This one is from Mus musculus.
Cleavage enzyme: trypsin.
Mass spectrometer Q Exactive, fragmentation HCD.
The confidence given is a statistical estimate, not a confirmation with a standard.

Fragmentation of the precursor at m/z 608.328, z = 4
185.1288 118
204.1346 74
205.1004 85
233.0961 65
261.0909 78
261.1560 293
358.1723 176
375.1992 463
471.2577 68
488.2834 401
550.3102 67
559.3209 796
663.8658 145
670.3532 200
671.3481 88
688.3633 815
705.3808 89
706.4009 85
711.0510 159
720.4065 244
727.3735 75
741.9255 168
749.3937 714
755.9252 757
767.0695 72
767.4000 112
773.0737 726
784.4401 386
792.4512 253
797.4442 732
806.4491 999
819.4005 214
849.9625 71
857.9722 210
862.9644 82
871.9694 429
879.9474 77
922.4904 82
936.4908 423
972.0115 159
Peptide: LADLMERDRLLLATMEALNGGK (very high)
Mods: none
Molecular formula: C103H180N30O33S2
Monoisotopic mass: 2429.2771 Da
Matched intensity: 84%
Backbone bonds with an ion: 13 of 21
Protein: Aldehyde dehydrogenase 1A1 (Aldh1a1, P24549)
Stretches of unproven order: L4-L11, G21-K22
What each peak is:
806.45 → b14++
688.36 → y7
559.32 → y6
755.93 → b13++
797.44 → b14-H2O++
773.07 → y21+++
749.39 → y20+++
375.20 → y4
871.97 → b15++
936.49 → b16++
488.28 → y5
261.16 → y3
720.41 → b12++
819.40 → y8
670.35 → y7-H2O
358.17 → y4-NH3
711.05 → y19+++
972.01 → b17++
663.87 → b11++
185.13 → b2
205.10 → internal TM-CO
862.96 → b15-H2O++
261.09 → internal ME
204.13 → y2
471.26 → y5-NH3
233.10 → internal TM